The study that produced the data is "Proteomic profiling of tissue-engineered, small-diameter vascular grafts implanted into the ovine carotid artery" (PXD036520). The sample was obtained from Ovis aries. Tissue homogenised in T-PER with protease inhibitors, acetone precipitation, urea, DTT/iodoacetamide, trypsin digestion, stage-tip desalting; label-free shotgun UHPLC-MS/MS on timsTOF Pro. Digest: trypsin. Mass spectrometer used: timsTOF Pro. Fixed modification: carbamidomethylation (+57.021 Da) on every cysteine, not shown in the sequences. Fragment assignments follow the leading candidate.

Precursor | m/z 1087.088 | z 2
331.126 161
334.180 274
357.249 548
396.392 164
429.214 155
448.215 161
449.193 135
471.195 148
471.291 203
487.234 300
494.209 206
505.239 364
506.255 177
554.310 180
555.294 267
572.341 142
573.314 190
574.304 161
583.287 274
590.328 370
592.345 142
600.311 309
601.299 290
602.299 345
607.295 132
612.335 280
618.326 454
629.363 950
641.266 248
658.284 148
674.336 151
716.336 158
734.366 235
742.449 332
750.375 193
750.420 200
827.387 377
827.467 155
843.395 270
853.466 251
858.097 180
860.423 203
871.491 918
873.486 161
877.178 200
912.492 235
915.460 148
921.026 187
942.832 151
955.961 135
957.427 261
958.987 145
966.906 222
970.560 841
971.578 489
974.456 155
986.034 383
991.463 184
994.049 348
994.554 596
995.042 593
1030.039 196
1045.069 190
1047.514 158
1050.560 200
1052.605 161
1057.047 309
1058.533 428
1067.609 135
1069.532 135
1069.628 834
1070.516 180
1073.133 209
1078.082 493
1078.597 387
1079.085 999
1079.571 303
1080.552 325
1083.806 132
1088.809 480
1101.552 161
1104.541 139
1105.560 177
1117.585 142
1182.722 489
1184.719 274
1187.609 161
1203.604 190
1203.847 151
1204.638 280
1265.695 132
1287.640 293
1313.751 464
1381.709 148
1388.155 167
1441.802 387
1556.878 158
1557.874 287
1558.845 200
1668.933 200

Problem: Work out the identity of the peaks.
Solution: [(334.180, "b3"), (357.249, "y3"), (448.215, "b4"), (471.291, "y4"), (487.234, "b5-H2O"), (505.239, "b5"), (572.341, "y5"), (590.328, "a6"), (600.311, "b6-H2O"), (601.299, "b6-NH3"), (612.335, "y6-NH3"), (618.326, "b6"), (629.363, "y6"), (742.449, "y7"), (843.395, "b8-NH3"), (853.466, "y8-H2O"), (860.423, "b8"), (871.491, "y8"), (970.560, "y9"), (974.456, "b9-NH3"), (991.463, "b9"), (994.049, "y18^2"), (994.554, "y18^2 M+1"), (1052.605, "y10-NH3"), (1069.628, "y10"), (1078.082, "p-H2O^2"), (1104.541, "b10"), (1182.722, "y11"), (1203.604, "b11"), (1313.751, "y12"), (1441.802, "y13"), (1668.933, "y15")]

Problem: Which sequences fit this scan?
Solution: SVFNGLNQMIVVELGTNPLK - 99%

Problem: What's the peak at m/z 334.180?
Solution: m/z 334.180 corresponds to b3, i.e. the first 3 residues (SVF), charge 1+.

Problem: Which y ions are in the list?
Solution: y3, y4, y5, y6, y7, y8, y9, y10, y11, y12, y13, y15 and y18.